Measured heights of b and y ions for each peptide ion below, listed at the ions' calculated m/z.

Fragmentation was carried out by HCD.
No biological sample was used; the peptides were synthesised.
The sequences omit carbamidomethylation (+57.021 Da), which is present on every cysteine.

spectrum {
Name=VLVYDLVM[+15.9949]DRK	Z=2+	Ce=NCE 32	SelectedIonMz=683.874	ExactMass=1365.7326
|Ion m/z|intensity|label|
|---:|---:|---:|
|147.11|5|y(1)|
|213.16|100|b(2)|
|303.21|19|y(2)|
|312.23|18|b(3)|
|389.22|2|y(6)(2+)|
|418.24|5|y(3)|
|446.73|4|y(7)(2+)|
|528.26|21|y(8)(2+)|
|565.28|11|y(4)|
|577.80|25|y(9)(2+)|
|590.32|5|b(5)|
|634.34|11|y(10)(2+)|
|664.34|16|y(5)|
|703.40|2|b(6)|
|777.43|20|y(6)|
|802.47|2|b(7)|
|892.46|31|y(7)|
|1055.52|51|y(8)|
|1064.53|1|b(9)|
|1154.59|30|y(9)|
|1220.63|1|b(10)|
|1267.67|2|y(10)|
}

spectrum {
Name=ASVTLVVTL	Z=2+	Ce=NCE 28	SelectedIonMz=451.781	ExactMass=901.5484
|Ion m/z|intensity|label|
|---:|---:|---:|
|132.10|100|y(1)|
|258.14|10|b(3)|
|359.19|20|b(4)|
|472.28|54|b(5)|
|571.34|78|b(6)|
|771.46|62|b(8)|
}

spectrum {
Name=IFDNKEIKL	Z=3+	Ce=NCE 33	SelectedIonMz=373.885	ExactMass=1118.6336
|Ion m/z|intensity|label|
|---:|---:|---:|
|132.10|45|y(1)|
|260.20|100|y(2)|
|261.16|7|b(2)|
|315.71|5|y(5)(2+)|
|372.73|16|y(6)(2+)|
|373.28|22|y(3)|
|376.19|3|b(3)|
|430.25|12|y(7)(2+)|
|490.23|1|b(4)|
|494.78|2|b(8)(2+)|
|502.32|12|y(4)|
|503.78|8|y(8)(2+)|
|630.42|11|y(5)|
|744.46|10|y(6)|
|747.37|17|b(6)|
|859.49|14|y(7)|
}

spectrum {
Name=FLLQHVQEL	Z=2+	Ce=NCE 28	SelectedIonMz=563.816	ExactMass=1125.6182
|Ion m/z|intensity|label|
|---:|---:|---:|
|132.10|16|y(1)|
|261.16|51|b(2)|
|320.18|1|b(5)(2+)|
|369.72|1|b(6)(2+)|
|374.24|5|b(3)|
|377.20|1|y(6)(2+)|
|389.20|5|y(3)|
|433.74|10|y(7)(2+)|
|433.75|10|b(7)(2+)|
|488.27|2|y(4)|
|498.27|11|b(8)(2+)|
|502.30|2|b(4)|
|625.33|19|y(5)|
|639.36|10|b(5)|
|738.43|20|b(6)|
|753.39|14|y(6)|
|866.47|100|y(7)|
|866.49|100|b(7)|
|979.56|12|y(8)|
|995.53|16|b(8)|
}

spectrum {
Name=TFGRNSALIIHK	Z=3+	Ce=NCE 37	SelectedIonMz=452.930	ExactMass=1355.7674
|Ion m/z|intensity|label|
|---:|---:|---:|
|147.11|24|y(1)|
|249.12|8|b(2)|
|255.67|1|y(4)(2+)|
|284.17|100|y(2)|
|306.14|1|b(3)|
|312.22|1|y(5)(2+)|
|332.16|2|b(6)(2+)|
|397.26|30|y(3)|
|462.25|5|b(4)|
|510.34|23|y(4)|
|554.83|23|y(10)(2+)|
|576.29|6|b(5)|
|623.42|16|y(5)|
|628.37|14|y(11)(2+)|
|663.32|13|b(6)|
|694.46|2|y(6)|
|734.36|27|b(7)|
|781.49|2|y(7)|
|847.44|15|b(8)|
|960.53|6|b(9)|
}

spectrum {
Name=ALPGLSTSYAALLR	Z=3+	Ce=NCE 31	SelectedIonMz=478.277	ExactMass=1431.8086
|Ion m/z|intensity|label|
|---:|---:|---:|
|175.12|23|y(1)|
|185.13|40|b(2)|
|201.15|2|y(3)(2+)|
|236.67|3|y(4)(2+)|
|272.18|3|y(5)(2+)|
|288.20|29|y(2)|
|339.20|2|b(4)|
|353.72|2|y(6)(2+)|
|401.29|45|y(3)|
|472.32|100|y(4)|
|539.32|1|b(6)|
|543.36|83|y(5)|
|624.85|6|y(12)(2+)|
|706.42|19|y(6)|
|793.46|8|y(7)|
|894.50|2|y(8)|
|981.54|8|y(9)|
|1151.64|4|y(11)|
}

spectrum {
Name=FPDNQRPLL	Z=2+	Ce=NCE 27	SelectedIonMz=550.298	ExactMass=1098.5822
|Ion m/z|intensity|label|
|---:|---:|---:|
|132.10|2|y(1)|
|245.13|4|b(2)|
|245.19|1|y(2)|
|342.24|5|y(3)|
|360.16|3|b(3)|
|428.24|2|y(7)(2+)|
|476.76|100|y(8)(2+)|
|484.75|7|b(8)(2+)|
|498.34|7|y(4)|
|602.26|2|b(5)|
|626.40|5|y(5)|
|740.44|11|y(6)|
|758.36|5|b(6)|
|855.47|33|y(7)|
|952.52|19|y(8)|
}

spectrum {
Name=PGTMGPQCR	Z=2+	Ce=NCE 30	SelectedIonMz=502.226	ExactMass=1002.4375
|Ion m/z|intensity|label|
|---:|---:|---:|
|155.08|31|b(2)|
|175.12|8|y(1)|
|256.13|45|b(3)|
|280.63|3|y(4)(2+)|
|309.14|3|y(5)(2+)|
|335.15|5|y(2)|
|374.67|5|y(6)(2+)|
|387.17|6|b(4)|
|425.19|2|y(7)(2+)|
|444.19|3|b(5)|
|463.21|2|y(3)|
|560.26|41|y(4)|
|617.28|100|y(5)|
|669.30|1|b(7)|
|748.32|44|y(6)|
|849.37|34|y(7)|
|906.39|71|y(8)|
}